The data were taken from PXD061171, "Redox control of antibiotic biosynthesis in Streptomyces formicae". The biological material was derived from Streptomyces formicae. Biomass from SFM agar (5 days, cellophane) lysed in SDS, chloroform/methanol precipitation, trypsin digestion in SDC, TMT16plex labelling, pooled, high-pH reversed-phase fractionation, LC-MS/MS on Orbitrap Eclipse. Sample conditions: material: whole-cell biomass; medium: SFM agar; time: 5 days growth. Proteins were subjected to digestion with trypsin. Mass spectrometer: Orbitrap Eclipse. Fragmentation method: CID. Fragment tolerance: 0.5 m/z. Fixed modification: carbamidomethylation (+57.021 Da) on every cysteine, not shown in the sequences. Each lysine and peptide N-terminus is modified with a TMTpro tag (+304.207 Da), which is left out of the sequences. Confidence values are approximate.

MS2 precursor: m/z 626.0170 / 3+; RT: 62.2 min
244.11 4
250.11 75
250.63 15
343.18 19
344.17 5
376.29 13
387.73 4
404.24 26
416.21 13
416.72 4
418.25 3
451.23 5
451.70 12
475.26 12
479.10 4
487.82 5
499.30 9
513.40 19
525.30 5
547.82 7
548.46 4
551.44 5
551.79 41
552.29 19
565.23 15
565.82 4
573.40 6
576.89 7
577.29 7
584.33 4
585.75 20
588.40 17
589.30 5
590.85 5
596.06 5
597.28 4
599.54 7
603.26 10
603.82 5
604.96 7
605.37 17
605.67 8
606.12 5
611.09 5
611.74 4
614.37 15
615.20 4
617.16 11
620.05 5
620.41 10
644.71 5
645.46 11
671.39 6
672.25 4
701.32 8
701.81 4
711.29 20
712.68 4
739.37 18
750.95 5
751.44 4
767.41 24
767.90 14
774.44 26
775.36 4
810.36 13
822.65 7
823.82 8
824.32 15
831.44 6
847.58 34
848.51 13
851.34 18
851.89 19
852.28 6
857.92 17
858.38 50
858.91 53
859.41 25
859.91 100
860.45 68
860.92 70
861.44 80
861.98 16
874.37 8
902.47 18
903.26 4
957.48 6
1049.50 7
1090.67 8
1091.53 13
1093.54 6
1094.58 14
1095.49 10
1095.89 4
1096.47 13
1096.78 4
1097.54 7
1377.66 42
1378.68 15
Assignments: 250.11 (y(4)++), 343.18 (y(3)), 376.29 (b(1)), 451.70 (b(7)++), 475.26 (b(2)), 487.82 (y(8)++), 499.30 (y(4)), 525.30 (b(8)++), 551.79 (y(10)++), 588.40 (b(3)), 589.30 (b(3) 13C), 614.37 (y(5)), 615.20 (y(5) 13C), 644.71 (y(12)++), 645.46 (b(4)), 701.32 (y(13)++), 711.29 (y(6)-NH3), 750.95 (y(14)++), 767.41 (b(12)++), 774.44 (b(5)), 775.36 (b(5) 13C), 810.36 (y(7)-NH3), 831.44 (b(6)), 851.89 (b(14)++), 902.47 (b(7)), 1049.50 (b(8)), 1377.66 (b(11)), 1378.68 (b(11) 13C)
Sequence: AVLGEGAFVNDRPAR
Certainty: 99%
Modifications: only the fixed ones | Elemental formula: C76[13C]7H135N23[15N]2O24 | Calculated mass: 1875.0287 Da | Error: +0.2 ppm | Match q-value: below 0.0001 | Precursor neutral mass: 1875.029 Da